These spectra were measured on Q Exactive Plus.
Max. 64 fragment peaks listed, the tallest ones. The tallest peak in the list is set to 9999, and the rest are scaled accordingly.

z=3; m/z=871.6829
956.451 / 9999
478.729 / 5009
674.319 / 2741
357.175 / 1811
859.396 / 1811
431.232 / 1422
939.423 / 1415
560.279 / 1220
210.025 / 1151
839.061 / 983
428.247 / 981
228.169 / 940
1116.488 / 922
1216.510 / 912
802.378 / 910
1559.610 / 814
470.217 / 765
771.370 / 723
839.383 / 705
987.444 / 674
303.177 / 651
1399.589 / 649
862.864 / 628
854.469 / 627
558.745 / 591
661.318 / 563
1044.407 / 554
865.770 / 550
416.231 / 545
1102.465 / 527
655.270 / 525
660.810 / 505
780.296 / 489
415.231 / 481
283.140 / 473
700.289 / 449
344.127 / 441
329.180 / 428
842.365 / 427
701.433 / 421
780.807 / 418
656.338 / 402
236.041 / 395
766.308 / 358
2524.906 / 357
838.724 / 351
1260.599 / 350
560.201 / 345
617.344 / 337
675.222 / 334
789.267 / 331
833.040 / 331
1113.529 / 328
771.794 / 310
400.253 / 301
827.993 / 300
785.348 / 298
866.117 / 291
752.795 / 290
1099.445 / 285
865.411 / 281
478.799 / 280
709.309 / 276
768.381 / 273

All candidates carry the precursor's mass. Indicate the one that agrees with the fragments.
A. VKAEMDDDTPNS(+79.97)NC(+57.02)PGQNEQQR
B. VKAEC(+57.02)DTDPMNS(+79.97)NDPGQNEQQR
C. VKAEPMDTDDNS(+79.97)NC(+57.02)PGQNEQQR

Option C.

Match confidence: firm
Peak labels: 303.18 [y2], 431.23 [y3], 560.28 [y4], 674.32 [y5], 802.38 [y6], 859.40 [y7], 956.45 [y8], 478.73 [y8++], 1116.49 [y9], 558.75 [y9++], 228.17 [b2], 428.25 [b4], 656.34 [b6], 771.37 [b7], 987.44 [b9], 1102.47 [b10], 1216.51 [b11], 785.35 [y6-NH3], 842.37 [y7-NH3], 939.42 [y8-NH3], 470.22 [y8-NH3++], 1099.45 [y9-NH3], 1044.41 [y18-H3PO4++], 1399.59 [b13-H3PO4], 700.29 [b13-H3PO4++], 1559.61 [b14-H3PO4], 780.30 [b14-H3PO4++], 400.25 [a4], 283.14 [int. PGQ], 329.18 [int. KAE], 344.13 [int. PMD], 560.20 [int. PMDTD], 675.22 [int. PMDTDD], 780.81 [b14-H3PO4++ 13C]